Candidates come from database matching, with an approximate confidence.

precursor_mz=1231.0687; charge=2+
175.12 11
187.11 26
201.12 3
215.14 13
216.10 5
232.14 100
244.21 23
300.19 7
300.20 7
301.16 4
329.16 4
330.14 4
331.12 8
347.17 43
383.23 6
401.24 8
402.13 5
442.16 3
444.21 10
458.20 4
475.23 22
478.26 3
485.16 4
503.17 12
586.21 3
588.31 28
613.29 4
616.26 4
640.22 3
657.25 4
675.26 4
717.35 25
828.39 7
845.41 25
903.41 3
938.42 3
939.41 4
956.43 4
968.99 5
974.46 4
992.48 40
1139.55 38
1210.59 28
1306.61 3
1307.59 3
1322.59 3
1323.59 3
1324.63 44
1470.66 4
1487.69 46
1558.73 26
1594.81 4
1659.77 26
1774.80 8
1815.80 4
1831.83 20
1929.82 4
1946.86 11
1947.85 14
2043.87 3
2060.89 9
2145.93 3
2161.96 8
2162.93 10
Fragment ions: y(1) = 175.12; y(2) = 232.14; y(3) = 347.17; y(4) = 475.23; y(5) = 588.31; y(6) = 717.35; y(7) = 845.41; y(8) = 992.48; y(9) = 1139.55; y(10) = 1210.59; y(11) = 1324.63; y(12) = 1487.69; y(13) = 1558.73; y(14) = 1659.77; y(15) = 1774.80; y(16) = 1831.83; y(17) = 1946.86; y(18) = 2060.89; y(19) = 2161.96; b(2) = 187.11; b(3) = 300.19; b(4) = 401.24; b(9) = 903.41; b(13) = 1322.59; y(3)-H2O = 329.16; y(3)-NH3 = 330.14; y(4)-NH3 = 458.20; y(7)-NH3 = 828.39; y(8)-H2O = 974.46; y(11)-H2O = 1306.61; y(12)-NH3 = 1470.66; y(17)-NH3 = 1929.82; y(18)-NH3 = 2043.87; b(4)-H2O = 383.23; b(6)-NH3 = 613.29; b(10)-H2O = 956.43; internal-IT = 215.14; internal-TN = 216.10; internal-TND = 331.12; internal-NDGD = 402.13; internal-ITND = 444.21; b(13) 13C = 1323.59; y(17) 13C = 1947.85
Match: SVITNDGDTAYNAFFQELQN[+0.9840]GR [99%]
Molecular formula: C106H157N29O39
Monoisotopic mass: 2460.1193 Da
Intensity explained: 86%
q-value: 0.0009
Source protein: Tubulin alpha chain (EHI_010530, C4LYU0)
Position in protein: 45-66
Residues whose order the peaks leave open: S1-V2

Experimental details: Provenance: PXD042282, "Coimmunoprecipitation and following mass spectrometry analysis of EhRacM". The sample comes from Entamoeba histolytica HM-1:IMSS. The peptides come from proteins digested with trypsin. Recorded on Orbitrap Fusion Lumos.